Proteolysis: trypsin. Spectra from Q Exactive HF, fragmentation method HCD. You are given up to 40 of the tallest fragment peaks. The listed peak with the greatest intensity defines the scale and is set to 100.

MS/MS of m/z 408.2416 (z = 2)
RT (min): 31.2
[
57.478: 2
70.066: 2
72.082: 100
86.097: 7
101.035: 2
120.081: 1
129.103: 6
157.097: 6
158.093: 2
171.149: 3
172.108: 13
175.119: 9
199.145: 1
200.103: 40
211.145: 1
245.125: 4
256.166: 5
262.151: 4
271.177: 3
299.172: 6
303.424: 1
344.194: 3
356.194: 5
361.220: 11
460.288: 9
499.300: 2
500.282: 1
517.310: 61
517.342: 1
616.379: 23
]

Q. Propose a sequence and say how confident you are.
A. (+43.01)-GVVGVVSR, probability 0.90

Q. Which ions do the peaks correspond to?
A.
m/z 72.08: immonium V
m/z 517.31: y5
m/z 200.10: b2
m/z 616.38: y6
m/z 172.11: a2
m/z 361.22: y3
m/z 175.12: y1
m/z 460.29: y4
m/z 299.17: b3
m/z 129.10: internal VG-CO
m/z 157.10: internal VG
m/z 356.19: b4
m/z 256.17: internal VVG
m/z 245.13: y2-NH3
m/z 262.15: y2
m/z 271.18: a3
m/z 344.19: y3-NH3
m/z 171.15: internal VV-CO
m/z 101.04: b1
m/z 158.09: y1-NH3
m/z 499.30: y5-H2O
m/z 500.28: y5-NH3
m/z 199.15: internal VV

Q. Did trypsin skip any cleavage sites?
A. None were missed.